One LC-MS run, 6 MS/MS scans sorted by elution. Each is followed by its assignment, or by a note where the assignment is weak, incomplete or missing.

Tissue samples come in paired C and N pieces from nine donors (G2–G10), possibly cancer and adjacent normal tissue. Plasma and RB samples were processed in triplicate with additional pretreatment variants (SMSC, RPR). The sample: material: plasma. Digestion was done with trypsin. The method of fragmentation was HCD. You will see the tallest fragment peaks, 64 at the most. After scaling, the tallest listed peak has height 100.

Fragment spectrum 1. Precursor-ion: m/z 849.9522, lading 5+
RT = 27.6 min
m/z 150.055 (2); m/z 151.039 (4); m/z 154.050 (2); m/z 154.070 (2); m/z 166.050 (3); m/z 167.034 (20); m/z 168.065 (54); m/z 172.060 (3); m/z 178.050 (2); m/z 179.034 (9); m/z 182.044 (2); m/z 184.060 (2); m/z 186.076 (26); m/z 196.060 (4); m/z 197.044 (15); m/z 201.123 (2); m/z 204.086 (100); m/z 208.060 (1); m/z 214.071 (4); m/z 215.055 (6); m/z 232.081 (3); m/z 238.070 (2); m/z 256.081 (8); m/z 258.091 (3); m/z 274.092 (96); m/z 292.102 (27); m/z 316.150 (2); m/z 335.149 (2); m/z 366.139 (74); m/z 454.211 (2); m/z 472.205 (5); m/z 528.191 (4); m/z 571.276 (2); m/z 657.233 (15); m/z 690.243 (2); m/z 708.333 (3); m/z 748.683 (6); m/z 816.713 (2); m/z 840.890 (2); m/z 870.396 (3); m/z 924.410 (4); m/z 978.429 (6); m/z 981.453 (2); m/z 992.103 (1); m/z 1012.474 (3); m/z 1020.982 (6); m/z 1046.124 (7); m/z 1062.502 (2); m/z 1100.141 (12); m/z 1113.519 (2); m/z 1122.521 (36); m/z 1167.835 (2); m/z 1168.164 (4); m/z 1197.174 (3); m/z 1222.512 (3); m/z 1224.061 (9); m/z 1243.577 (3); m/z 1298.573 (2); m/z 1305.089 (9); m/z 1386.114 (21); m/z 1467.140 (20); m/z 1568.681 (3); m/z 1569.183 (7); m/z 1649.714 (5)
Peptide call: LSDLSIN[Glycan:HexNAc4Hex5NeuAc2]STEC[Carbamidomethyl]LHVHC[Carbamidomethyl]R
ID confidence: 90%
Other possibilities: none
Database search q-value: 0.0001
Measured neutral mass: 4244.725 Da
Residues the ladder does not order: L1-S2, L4-N7, S8-E10, C11-L12, C16-R17
Assignments: {"335.149": "y2", "472.205": "y3", "571.276": "y4", "708.333": "y5", "981.453": "y7", "1298.573": "y10", "201.123": "b2", "316.150": "b3", "168.065": "ox HexNAc-2H2O", "186.076": "ox HexNAc-H2O", "204.086": "ox HexNAc", "274.092": "ox NeuAc-H2O", "292.102": "ox NeuAc", "366.139": "ox HexHexNAc", "528.191": "ox Hex2HexNAc", "657.233": "ox HexHexNAcNeuAc", "748.683": "Y1³⁺", "870.396": "Y3³⁺", "924.410": "Y4³⁺", "978.429": "Y5³⁺", "1020.982": "Y0²⁺", "1122.521": "Y1²⁺", "1224.061": "Y2²⁺", "1305.089": "Y3²⁺", "1386.114": "Y4²⁺", "1467.140": "Y5²⁺"}

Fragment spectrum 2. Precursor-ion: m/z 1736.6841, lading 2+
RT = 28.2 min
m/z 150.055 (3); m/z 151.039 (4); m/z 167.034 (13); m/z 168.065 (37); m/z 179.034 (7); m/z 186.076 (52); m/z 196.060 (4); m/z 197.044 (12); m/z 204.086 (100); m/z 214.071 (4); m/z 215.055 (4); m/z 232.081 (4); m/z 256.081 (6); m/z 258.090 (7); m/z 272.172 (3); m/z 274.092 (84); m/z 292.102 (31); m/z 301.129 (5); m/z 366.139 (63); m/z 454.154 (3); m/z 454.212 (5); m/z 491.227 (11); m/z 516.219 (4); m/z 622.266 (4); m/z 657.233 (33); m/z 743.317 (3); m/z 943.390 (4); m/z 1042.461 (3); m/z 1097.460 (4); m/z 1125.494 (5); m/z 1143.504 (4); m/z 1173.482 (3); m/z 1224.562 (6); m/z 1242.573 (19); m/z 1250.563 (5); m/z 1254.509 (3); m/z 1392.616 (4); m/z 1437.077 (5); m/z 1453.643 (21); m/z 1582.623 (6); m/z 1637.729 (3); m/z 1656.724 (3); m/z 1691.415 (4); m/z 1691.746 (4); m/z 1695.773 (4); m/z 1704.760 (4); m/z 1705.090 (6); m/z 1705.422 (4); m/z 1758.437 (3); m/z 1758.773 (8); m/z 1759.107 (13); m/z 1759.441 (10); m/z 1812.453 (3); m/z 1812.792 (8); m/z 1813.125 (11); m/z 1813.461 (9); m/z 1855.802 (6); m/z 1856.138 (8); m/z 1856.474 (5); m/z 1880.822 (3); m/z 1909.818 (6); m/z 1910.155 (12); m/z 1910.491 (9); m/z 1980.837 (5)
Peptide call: LGNWSAMPSC[Carbamidomethyl]K plus an N-glycan near 2222 Da; its composition is open
ID confidence: 90%
Other possibilities: none
Measured neutral mass: 3471.354 Da
Assignments: {"491.227": "y4", "622.266": "y5", "454.212": "b4-NH3", "743.317": "b7-NH3", "168.065": "ox HexNAc-2H2O", "186.076": "ox HexNAc-H2O", "204.086": "ox HexNAc", "274.092": "ox NeuAc-H2O", "292.102": "ox NeuAc", "366.139": "ox HexHexNAc", "657.233": "ox HexHexNAcNeuAc", "1250.563": "Y0", "1453.643": "Y1", "1656.724": "Y2", "1980.837": "Y4", "301.129": "NW internal"}

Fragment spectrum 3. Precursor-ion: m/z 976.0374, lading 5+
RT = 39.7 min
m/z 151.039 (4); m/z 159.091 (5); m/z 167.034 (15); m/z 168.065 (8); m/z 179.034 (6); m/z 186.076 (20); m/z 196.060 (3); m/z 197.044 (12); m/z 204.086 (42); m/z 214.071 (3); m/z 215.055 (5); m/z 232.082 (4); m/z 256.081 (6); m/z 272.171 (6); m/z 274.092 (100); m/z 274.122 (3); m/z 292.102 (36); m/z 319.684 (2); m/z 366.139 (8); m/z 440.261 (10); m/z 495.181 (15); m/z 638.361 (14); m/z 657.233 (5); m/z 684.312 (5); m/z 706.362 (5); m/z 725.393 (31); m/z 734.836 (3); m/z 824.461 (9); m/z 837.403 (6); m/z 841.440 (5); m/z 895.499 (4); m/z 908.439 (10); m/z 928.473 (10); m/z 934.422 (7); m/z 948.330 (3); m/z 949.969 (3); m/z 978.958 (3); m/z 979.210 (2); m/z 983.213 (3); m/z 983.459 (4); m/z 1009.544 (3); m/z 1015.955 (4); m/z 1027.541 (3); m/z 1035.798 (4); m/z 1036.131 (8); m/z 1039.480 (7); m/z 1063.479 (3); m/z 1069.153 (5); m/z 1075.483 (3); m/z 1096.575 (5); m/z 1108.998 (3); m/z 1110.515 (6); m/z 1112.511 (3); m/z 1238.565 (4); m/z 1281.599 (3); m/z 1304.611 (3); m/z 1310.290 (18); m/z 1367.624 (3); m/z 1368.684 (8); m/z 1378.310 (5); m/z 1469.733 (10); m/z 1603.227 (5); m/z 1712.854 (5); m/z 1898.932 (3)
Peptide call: GVAHNNLMAMAQETGDNLYWGSVTGSQSNAVSPTPAPR, carrying O-linked sugar of composition HexNAc1Hex1NeuAc2 (+947.323 Da) at an undetermined site
ID confidence: 90%
Other possibilities: none
Measured neutral mass: 4875.151 Da
Assignments: {"272.171": "y2", "440.261": "y4", "638.361": "y6", "319.684": "y6²⁺", "725.393": "y7", "824.461": "y8", "895.499": "y9", "1009.544": "y10", "1096.575": "y11", "1368.684": "y14", "1469.733": "y15", "1712.854": "y18", "1898.932": "y19", "949.969": "y19²⁺", "706.362": "b7", "837.403": "b8", "908.439": "b9", "1039.480": "b10", "1110.515": "b11", "1238.565": "b12", "1367.624": "b13", "684.312": "b13²⁺", "734.836": "b14²⁺", "934.422": "b18²⁺", "1015.955": "b19²⁺", "1108.998": "b20²⁺", "1603.227": "y31-H2O²⁺", "168.065": "ox HexNAc-2H2O", "186.076": "ox HexNAc-H2O", "204.086": "ox HexNAc", "274.092": "ox NeuAc-H2O", "292.102": "ox NeuAc", "366.139": "ox HexHexNAc", "657.233": "ox HexHexNAcNeuAc", "1310.290": "Y0³⁺", "274.122": "AMA internal", "159.091": "imm W"}

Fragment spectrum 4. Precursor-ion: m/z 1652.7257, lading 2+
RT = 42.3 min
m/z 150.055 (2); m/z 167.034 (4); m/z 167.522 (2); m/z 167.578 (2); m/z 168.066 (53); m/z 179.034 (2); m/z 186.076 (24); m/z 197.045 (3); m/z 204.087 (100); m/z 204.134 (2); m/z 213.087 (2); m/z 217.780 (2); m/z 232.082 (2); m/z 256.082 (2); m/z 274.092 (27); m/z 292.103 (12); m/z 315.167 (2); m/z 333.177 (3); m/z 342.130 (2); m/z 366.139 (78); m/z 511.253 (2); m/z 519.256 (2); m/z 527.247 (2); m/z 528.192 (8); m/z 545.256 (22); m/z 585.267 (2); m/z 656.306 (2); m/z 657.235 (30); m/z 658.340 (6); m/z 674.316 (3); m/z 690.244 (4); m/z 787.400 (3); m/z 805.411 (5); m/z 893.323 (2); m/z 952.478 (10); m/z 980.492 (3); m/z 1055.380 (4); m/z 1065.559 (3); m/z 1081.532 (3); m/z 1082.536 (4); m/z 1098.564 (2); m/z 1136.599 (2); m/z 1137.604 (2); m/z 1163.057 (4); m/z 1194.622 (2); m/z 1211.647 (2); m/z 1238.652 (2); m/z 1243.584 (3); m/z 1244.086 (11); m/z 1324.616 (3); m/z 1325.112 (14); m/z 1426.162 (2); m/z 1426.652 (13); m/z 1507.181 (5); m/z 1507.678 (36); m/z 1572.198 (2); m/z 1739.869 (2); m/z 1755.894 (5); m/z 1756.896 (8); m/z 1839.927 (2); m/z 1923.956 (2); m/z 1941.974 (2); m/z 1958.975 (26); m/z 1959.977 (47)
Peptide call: YLGN[Glycan:HexNAc3Hex4NeuAc1]ATAIFFLPDEGK
ID confidence: 90%
Other possibilities: none
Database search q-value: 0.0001
Measured neutral mass: 3303.437 Da
Residues the ladder does not order: Y1-A5, P12-D13, G15-K16
Assignments: {"204.134": "y2", "333.177": "y3", "545.256": "y5", "658.340": "y6", "805.411": "y7", "952.478": "y8", "1065.559": "y9", "1136.599": "y10", "519.256": "b5", "1098.564": "b10", "1211.647": "b11", "315.167": "y3-H2O", "527.247": "y5-H2O", "674.316": "b7-NH3", "787.400": "b8-NH3", "1081.532": "b10-NH3", "1194.622": "b11-NH3", "168.066": "ox HexNAc-2H2O", "186.076": "ox HexNAc-H2O", "204.087": "ox HexNAc", "274.092": "ox NeuAc-H2O", "292.103": "ox NeuAc", "366.139": "ox HexHexNAc", "528.192": "ox Hex2HexNAc", "657.235": "ox HexHexNAcNeuAc", "1243.584": "Y4²⁺", "1324.616": "Y5²⁺", "1755.894": "Y0", "1958.975": "Y1", "213.087": "PD internal", "342.130": "PDE internal", "1082.536": "b10-NH3 13C", "1137.604": "y10 13C", "1756.896": "Y0 13C", "1959.977": "Y1 13C"}

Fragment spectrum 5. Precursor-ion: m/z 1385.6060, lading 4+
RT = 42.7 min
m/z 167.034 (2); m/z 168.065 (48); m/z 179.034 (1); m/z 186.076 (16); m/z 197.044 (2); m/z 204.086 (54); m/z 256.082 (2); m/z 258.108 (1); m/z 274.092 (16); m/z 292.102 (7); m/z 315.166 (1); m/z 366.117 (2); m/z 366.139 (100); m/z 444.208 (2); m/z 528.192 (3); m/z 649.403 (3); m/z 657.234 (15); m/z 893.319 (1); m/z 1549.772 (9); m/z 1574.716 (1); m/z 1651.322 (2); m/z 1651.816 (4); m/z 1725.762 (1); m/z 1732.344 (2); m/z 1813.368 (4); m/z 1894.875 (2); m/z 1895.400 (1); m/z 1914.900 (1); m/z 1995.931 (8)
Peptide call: unidentified
Measured neutral mass: 5538.395 Da

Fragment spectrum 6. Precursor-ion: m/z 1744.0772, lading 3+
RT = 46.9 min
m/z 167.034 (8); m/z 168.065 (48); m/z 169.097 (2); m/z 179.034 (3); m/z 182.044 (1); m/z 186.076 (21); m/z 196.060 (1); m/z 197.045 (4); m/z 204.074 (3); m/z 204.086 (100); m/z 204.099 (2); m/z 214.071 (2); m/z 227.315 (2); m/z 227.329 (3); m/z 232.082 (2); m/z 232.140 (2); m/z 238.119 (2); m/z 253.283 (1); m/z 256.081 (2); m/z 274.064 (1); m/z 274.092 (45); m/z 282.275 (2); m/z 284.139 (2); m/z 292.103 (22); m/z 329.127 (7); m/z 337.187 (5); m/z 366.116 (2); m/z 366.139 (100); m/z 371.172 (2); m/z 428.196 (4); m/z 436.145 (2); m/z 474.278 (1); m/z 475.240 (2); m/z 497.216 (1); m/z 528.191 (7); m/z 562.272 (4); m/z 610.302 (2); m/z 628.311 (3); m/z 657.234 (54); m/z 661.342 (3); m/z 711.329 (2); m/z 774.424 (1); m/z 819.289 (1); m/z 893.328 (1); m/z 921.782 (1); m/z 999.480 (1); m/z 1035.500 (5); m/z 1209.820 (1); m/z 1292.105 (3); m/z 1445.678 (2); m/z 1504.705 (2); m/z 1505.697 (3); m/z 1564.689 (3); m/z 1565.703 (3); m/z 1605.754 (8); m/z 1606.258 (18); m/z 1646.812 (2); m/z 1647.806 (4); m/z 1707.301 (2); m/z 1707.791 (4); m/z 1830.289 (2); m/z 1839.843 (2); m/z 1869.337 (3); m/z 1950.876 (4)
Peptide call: SIPAC[Carbamidomethyl]VPWSPYLFQPNDTC[Carbamidomethyl]IVSGWGR with an N-glycan of about 2223 Da, composition not settled
ID confidence: 90%
Other possibilities: none
Measured neutral mass: 5229.210 Da
Assignments: {"232.140": "y2", "475.240": "y4", "562.272": "y5", "661.342": "y6", "774.424": "y7", "1035.500": "y9", "628.311": "b6", "1646.812": "b14", "610.302": "b6-H2O", "168.065": "ox HexNAc-2H2O", "186.076": "ox HexNAc-H2O", "204.086": "ox HexNAc", "366.139": "ox HexHexNAc", "528.191": "ox Hex2HexNAc", "1605.754": "Y1²⁺", "1707.301": "Y2²⁺", "1869.337": "Y4²⁺", "169.097": "PA internal", "284.139": "PW internal", "329.127": "PAC[Carbamidomethyl] internal", "371.172": "PWS internal", "428.196": "PAC[Carbamidomethyl]V internal", "711.329": "PAC[Carbamidomethyl]VPW internal", "1606.258": "Y1²⁺ 13C", "1647.806": "b14 13C", "1707.791": "Y2²⁺ 13C"}